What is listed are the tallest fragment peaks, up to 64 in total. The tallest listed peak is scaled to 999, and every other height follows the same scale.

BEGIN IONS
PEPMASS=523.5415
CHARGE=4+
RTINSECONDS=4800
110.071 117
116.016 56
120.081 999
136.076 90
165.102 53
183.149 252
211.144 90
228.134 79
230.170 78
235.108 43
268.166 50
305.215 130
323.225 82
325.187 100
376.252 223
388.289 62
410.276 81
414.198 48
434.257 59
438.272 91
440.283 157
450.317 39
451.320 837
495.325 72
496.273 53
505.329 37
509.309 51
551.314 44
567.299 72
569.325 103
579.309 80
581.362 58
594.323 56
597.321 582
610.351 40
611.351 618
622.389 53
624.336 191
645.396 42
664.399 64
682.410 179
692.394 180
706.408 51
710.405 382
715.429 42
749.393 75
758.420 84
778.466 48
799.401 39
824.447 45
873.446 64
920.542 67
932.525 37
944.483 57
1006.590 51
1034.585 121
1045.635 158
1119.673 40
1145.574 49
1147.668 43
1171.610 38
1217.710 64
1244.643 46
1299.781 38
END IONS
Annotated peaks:
- F immonium, 120.081
- Y immonium, 136.076
- internal LP-CO, 183.149
- internal LP, 211.144
- internal IGG, 228.134
- internal PIG, 268.166
- whole tag, 305.215
- internal PIGG, 325.187
- b1, 434.257
- internal PIGGL, 438.272
- y1, 451.320
- internal PIGGLA, 509.309
- a2, 569.325
- b2-H2O, 579.309
- y2-NH3, 594.323
- b2, 597.321
- y2, 611.351
- a3, 682.410
- b3-H2O, 692.394
- b3, 710.405
- y3, 758.420
- y4, 873.446
- b5, 920.542
- y5, 944.483
- a7, 1006.590
- b7, 1034.585
- a8, 1119.673
- b8, 1147.668
- y8, 1171.610
Putative peptide: [TMTpro]-EYLPIGGLADFC[Carbamidomethyl]K[TMTpro]
Assignment confidence: almost certain
Modifications: a TMTpro tag on the N-terminus, carbamidomethylation on C12 and a TMTpro tag on K13 | Monoisotopic mass: 2090.1367 Da | Backbone bonds with an ion: 10 of 12 | Measured neutral mass: 2090.137 Da | Order taken from the database: P4-I5

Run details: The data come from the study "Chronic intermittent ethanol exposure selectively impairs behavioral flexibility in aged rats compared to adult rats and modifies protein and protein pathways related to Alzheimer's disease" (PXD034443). The material is from Rattus norvegicus. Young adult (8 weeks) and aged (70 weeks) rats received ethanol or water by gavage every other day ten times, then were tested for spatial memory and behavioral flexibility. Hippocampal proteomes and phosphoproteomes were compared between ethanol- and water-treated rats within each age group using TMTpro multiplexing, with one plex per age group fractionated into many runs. Conditions of this sample: material: hippocampus; time: young adult (8 weeks old at start); tmt mix: ethanol gavage and water gavage rats; fraction: 10. Proteins were digested with trypsin. MS instrument: Q Exactive HF.